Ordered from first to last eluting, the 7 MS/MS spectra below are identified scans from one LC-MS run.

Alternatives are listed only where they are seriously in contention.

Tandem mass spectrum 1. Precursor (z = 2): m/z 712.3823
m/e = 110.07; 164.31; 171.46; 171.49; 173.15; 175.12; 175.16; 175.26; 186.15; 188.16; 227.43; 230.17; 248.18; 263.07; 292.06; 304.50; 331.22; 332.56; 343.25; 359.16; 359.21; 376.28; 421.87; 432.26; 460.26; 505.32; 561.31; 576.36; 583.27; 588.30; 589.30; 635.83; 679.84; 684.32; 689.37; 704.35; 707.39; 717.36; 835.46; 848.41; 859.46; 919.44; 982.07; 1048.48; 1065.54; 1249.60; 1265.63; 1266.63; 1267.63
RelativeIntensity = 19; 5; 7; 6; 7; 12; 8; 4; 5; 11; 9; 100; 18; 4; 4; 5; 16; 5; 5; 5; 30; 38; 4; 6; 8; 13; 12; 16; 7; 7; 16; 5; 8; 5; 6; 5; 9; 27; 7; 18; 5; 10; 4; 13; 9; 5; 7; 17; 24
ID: [TMT6plex]-ETEQMAEK[TMT6plex] - 0.99
Theoretical neutral mass: 1422.7430 Da
Matched intensity: 60%
Stretches of unproven order: none
Marked peaks: 230.17 tag ion, 331.22 a1, 359.16 int(TEQ), 359.21 b1, 376.28 y1, 432.26 a2, 460.26 b2, 505.32 y2, 561.31 a3, 576.36 y3, 589.30 b3, 689.37 a4, 707.39 y4, 717.36 b4, 835.46 y5, 848.41 b5, 919.44 b6, 1048.48 b7, 1065.54 y7

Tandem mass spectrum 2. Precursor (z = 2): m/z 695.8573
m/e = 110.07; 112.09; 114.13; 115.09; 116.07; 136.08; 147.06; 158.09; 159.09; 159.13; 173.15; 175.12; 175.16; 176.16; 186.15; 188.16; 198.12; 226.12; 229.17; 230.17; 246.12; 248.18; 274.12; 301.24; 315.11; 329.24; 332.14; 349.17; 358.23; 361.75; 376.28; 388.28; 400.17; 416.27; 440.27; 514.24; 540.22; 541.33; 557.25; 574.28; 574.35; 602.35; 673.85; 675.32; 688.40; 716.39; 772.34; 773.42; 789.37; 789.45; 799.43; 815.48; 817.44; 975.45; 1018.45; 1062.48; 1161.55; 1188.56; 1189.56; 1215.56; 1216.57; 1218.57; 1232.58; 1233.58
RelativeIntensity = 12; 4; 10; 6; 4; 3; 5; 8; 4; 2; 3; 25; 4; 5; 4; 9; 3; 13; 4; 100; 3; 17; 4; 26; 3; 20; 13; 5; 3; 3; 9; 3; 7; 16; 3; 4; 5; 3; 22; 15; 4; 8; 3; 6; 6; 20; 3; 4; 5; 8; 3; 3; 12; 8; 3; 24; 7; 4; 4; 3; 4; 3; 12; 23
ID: [+229.1629]-VSWNTPQC[+71.0371]R - 0.90
Marked peaks: 112.09 imm. R-NH3, 158.09 y1-NH3, 159.09 imm. W, 175.12 y1, 198.12 int(PQ-CO), 226.12 int(PQ), 230.17 tag ion, 246.12 int(SW-CO), 274.12 int(SW), 301.24 a1, 329.24 b1, 332.14 y2-NH3, 349.17 y2, 388.28 a2, 400.17 int(PQC[+71.0371]), 416.27 b2, 557.25 y4-NH3, 574.28 y4, 574.35 a3, 602.35 b3, 675.32 y5, 688.40 a4, 716.39 b4, 772.34 y6-NH3, 789.37 y6, 789.45 a5, 799.43 b5-H2O, 817.44 b5, 975.45 y7, 1062.48 y8

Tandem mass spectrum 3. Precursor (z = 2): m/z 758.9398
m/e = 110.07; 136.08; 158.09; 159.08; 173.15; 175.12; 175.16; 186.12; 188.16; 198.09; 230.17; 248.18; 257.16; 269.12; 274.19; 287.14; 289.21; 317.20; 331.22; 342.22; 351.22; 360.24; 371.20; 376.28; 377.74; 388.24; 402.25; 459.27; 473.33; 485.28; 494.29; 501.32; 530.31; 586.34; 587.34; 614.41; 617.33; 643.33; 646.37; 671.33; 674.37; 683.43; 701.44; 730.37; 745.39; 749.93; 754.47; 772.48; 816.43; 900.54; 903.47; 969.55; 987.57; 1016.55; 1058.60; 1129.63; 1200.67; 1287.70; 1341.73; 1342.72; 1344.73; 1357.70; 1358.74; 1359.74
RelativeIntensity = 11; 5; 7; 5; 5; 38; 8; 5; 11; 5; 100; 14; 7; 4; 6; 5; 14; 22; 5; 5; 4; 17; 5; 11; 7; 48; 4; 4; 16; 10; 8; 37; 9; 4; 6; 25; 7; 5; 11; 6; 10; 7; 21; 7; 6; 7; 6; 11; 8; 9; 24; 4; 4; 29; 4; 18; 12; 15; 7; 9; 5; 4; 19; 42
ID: [TMT6plex]-SAILSAQSAANVR - 0.99
Theoretical neutral mass: 1515.8572 Da
Matched intensity: 67%
Stretches of unproven order: none
Marked peaks: 158.09 y1-NH3, 159.08 int(SA), 175.12 y1, 230.17 tag ion, 257.16 y2-NH3, 269.12 int(SAQ-H2O), 274.19 y2, 287.14 int(SAQ), 289.21 a1, 317.20 b1, 360.24 a2, 371.20 y3-NH3, 388.24 b2, 459.27 y4, 473.33 a3, 501.32 b3, 530.31 y5, 614.41 b4, 617.33 y6, 683.43 b5-H2O, 701.44 b5, 745.39 y7, 749.93 prec-H2O++, 754.47 b6-H2O, 772.48 b6, 816.43 y8, 900.54 b7, 903.47 y9, 969.55 b8-H2O, 987.57 b8, 1016.55 y10, 1058.60 b9, 1129.63 b10, 1200.67 y12

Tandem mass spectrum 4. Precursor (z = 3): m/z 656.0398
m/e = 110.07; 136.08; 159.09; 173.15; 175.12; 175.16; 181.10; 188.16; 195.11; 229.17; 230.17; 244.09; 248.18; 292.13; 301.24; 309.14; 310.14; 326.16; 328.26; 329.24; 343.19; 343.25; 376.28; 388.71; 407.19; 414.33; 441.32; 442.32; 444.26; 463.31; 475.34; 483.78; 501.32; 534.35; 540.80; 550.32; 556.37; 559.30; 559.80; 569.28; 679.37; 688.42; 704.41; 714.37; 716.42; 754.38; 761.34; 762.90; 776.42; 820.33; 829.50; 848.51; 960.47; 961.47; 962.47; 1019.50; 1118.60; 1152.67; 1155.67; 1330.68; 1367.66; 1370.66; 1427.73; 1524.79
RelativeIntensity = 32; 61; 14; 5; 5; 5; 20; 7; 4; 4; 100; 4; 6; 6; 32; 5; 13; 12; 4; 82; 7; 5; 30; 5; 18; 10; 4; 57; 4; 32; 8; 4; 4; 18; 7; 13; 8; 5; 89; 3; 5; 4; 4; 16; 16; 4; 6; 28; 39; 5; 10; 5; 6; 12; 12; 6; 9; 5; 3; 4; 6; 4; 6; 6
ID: [+229.1629]-VIPPPDWRPEC[+71.0371]K[+229.1629] - 0.90
Marked peaks: 159.09 imm. W, 195.11 int(PP), 230.17 tag ion, 301.24 a1, 310.14 int(PPD), 329.24 b1, 343.19 int(WR), 376.28 y1, 388.71 y4++, 407.19 int(PPPD), 414.33 a2, 442.32 b2, 550.32 y2, 559.80 y6++, 569.28 int(WRPE), 679.37 y3, 714.37 y9++, 754.38 y10-NH3++, 762.90 y10++, 776.42 y4, 848.51 b6, 1118.60 y6, 1330.68 y8, 1427.73 y9, 1524.79 y10

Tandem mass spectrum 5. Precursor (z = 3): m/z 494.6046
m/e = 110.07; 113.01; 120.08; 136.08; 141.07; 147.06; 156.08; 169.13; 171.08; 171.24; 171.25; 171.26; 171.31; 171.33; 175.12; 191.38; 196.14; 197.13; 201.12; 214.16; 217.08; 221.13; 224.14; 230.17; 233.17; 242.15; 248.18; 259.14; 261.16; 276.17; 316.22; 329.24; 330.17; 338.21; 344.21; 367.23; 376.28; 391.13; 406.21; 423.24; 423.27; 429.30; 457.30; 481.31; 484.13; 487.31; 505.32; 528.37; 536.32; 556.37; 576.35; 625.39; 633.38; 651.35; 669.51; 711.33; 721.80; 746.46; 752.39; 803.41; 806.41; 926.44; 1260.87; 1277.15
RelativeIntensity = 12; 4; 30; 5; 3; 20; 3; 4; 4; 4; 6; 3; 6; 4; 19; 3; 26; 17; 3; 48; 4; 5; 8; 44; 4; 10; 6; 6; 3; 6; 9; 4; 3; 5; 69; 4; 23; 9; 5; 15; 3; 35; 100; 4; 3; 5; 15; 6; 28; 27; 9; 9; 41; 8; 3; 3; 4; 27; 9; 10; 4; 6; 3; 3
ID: [+229.1629]-NLVC[+71.0371]TDLFTR - 0.90
Marked peaks: 120.08 imm. F, 175.12 y1, 217.08 int(TD), 230.17 tag ion, 233.17 int(LF-CO), 259.14 y2-NH3, 261.16 int(LF), 276.17 y2, 316.22 a1, 330.17 int(TDL), 344.21 b1, 391.13 int(C[+71.0371]TD), 406.21 y3-NH3, 423.24 y3, 429.30 a2, 457.30 b2, 528.37 a3, 536.32 y4, 556.37 b3, 651.35 y5, 752.39 y6, 926.44 y7

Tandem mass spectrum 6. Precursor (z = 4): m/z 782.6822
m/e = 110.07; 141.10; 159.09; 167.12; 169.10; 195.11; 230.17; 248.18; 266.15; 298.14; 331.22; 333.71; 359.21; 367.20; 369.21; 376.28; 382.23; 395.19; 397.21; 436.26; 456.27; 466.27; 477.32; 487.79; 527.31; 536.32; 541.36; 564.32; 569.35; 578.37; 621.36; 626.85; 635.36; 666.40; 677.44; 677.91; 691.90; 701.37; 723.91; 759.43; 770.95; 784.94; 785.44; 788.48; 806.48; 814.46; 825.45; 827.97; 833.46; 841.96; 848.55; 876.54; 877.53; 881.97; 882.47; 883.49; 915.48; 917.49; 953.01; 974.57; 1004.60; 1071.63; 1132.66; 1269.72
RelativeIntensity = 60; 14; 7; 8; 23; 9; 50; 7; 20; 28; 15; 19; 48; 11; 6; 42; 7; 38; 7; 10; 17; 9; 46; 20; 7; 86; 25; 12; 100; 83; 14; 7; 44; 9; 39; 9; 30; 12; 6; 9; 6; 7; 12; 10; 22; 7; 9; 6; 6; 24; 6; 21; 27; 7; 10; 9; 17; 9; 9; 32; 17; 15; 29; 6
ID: [TMT6plex]-EPLPPIQQHIWNM[Oxidation]LNPPAEVTTK[TMT6plex] - 0.99
Theoretical neutral mass: 3126.6942 Da
Matched intensity: 87%
Stretches of unproven order: P5-I6, L14-N15
Marked peaks: 110.07 imm. H, 141.10 int(PA-CO), 159.09 imm. W, 167.12 int(PP-CO), 169.10 int(PA), 195.11 int(PP), 230.17 tag ion, 266.15 int(PPA), 298.14 int(PAE), 331.22 a1, 359.21 b1, 376.28 y1, 395.19 int(PPAE), 397.21 int(PAEV), 436.26 int(PPIQ), 456.27 b2, 477.32 y2, 487.79 y7++, 527.31 y8-H2O++, 536.32 y8++, 541.36 a3, 564.32 int(PPIQQ), 569.35 b3, 578.37 y3, 626.85 b9-NH3++, 635.36 b9++, 666.40 b4, 677.44 y4, 691.90 b10++, 701.37 int(PPIQQH), 784.94 b11++, 785.44 b11++ 13C, 788.48 y5-H2O, 806.48 y5, 833.46 b12-NH3++, 841.96 b12++, 848.55 a6, 876.54 b6, 877.53 y6, 915.48 b13++, 974.57 y7, 1004.60 b7, 1071.63 y8, 1132.66 b8, 1269.72 b9

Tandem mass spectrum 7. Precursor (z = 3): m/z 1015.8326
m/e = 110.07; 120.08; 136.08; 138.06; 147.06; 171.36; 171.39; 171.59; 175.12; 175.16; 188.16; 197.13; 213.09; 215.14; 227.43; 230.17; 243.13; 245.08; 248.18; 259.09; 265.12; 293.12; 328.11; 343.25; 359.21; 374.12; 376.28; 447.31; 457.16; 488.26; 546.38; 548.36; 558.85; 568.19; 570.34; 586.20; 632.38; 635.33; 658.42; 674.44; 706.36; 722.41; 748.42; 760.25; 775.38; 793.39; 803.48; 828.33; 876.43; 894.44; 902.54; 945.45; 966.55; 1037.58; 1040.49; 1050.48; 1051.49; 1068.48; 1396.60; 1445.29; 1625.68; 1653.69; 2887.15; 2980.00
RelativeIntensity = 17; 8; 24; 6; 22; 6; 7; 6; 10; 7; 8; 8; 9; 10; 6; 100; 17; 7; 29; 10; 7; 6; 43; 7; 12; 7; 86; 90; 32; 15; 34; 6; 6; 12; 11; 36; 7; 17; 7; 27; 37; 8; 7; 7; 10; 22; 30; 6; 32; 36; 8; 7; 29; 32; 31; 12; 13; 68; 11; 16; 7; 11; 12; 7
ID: [+229.1629]-EEFASTC[+71.0371]PDDEEIELAYEQVAK[+229.1629] - 0.90
Marked peaks: 120.08 imm. F, 136.08 imm. Y, 213.09 int(PD), 215.14 int(EI-CO), 230.17 tag ion, 243.13 int(EI), 245.08 int(DE), 259.09 int(EE), 265.12 int(YE-CO), 293.12 int(YE), 328.11 int(PDD), 359.21 b1, 374.12 int(DEE), 376.28 y1, 447.31 y2, 457.16 int(PDDE), 488.26 b2, 546.38 y3, 586.20 int(PDDEE), 635.33 b3, 674.44 y4, 706.36 b4, 775.38 b5-H2O, 793.39 b5, 803.48 y5, 876.43 b6-H2O, 894.44 b6, 966.55 y6, 1037.58 y7, 1040.49 a7, 1050.48 b7-H2O, 1051.49 b7-H2O 13C, 1068.48 b7, 1625.68 a12, 1653.69 b12

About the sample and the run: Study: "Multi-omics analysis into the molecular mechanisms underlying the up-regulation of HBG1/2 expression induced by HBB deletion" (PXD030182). The sample was obtained from Homo sapiens. Sample conditions: strain: HUDEP2; material: cells; mixed conditions: wild type and HBB knockout. The proteins were cleaved with trypsin. Acquired on LTQ Orbitrap with HCD.